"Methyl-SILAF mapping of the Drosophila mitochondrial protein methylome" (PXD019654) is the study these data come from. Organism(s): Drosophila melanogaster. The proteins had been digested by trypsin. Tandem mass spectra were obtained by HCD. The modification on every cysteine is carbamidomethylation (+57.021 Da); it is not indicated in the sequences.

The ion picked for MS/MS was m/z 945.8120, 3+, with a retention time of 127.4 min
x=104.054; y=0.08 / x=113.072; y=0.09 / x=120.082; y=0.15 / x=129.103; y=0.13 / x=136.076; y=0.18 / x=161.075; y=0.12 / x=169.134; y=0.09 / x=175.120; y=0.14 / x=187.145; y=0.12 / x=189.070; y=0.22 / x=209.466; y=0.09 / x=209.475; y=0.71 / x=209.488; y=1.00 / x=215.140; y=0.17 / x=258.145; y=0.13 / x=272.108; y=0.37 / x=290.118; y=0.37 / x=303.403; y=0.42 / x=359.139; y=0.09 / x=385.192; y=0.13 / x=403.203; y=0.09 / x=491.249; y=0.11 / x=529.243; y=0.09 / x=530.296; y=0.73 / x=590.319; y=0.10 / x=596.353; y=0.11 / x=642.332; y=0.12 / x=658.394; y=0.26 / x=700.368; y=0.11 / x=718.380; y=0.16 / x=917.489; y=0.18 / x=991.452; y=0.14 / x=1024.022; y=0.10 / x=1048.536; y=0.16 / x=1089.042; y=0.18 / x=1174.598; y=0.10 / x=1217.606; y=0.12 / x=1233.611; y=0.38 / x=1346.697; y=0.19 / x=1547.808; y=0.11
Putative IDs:
#1 GMTLSGIMGNQQASLLGQMCVKPGQTK, fairly confident, 90%
Formula: C117H203N35O38S4 | Calculated monoisotopic mass: 2834.3911 Da | Intensity explained: 48% | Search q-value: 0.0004 | From protein: glycerol kinase (Gk2, Q961K9) | Neutral mass: 2834.414 Da
Marked peaks:
| m/z | ion |
|---|---|
| 530.296 | y5 |
| 658.394 | y6 +K |
| 917.489 | y8 +CV |
| 1048.536 | y9 +M |
| 1233.611 | y11 +GQ |
| 1346.697 | y12 +L |
| 189.070 | b2 +GM |
| 290.118 | b3 +T |
| 403.203 | b4 +L |
| 129.103 | y1-H2O |
| 272.108 | b3-H2O |
| 385.192 | b4-H2O |
| 529.243 | b6-H2O |
| 642.332 | b7-H2O |
| 161.075 | a2 |
| 187.145 | internal-TL-CO |
| 215.140 | internal-TL |
| 258.145 | internal-LSG |
| 104.054 | imm(M) |